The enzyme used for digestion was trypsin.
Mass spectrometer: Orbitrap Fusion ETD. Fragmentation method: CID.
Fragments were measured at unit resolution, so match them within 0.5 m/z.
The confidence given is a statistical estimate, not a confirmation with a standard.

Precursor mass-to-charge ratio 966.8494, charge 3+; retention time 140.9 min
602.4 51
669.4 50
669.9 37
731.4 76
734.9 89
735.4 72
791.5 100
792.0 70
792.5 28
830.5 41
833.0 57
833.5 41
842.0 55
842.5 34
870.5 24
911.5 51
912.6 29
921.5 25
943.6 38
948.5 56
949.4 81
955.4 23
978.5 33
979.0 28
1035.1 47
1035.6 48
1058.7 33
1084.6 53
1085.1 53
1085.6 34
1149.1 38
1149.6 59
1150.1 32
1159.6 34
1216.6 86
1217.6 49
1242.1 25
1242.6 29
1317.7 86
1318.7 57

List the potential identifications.
[iTRAQ8plex]-LQVEHPVTEMITGTDLVEWQLR
Assignment confidence: confident, 99%

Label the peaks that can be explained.
b11(2+) 791.5 | b10(2+) 734.9 | y10 1216.6 | y11 1317.7 | y5 731.4 | b18(2+) 1149.6 | y11 iso1 1318.7 | b12(2+) 842.0 | b17(2+) 1085.1 | y4 602.4 | b5 911.5 | b9(2+) 669.4 | y10 iso1 1217.6 | b16(2+) 1035.1 | y6 830.5 | y7 943.6 | y9 1159.6 | b15(2+) 978.5 | y8 1058.7 | b5 iso1 912.6 | b19(2+) 1242.1 | b13(2+) 870.5

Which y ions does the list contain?
y4, y5, y6, y7, y8, y9, y10 and y11.

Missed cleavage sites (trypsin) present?
None were missed.

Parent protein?
Methylcrotonoyl-CoA carboxylase subunit alpha, mitochondrial (MCCC1, Q96RQ3), residues 340 to 361.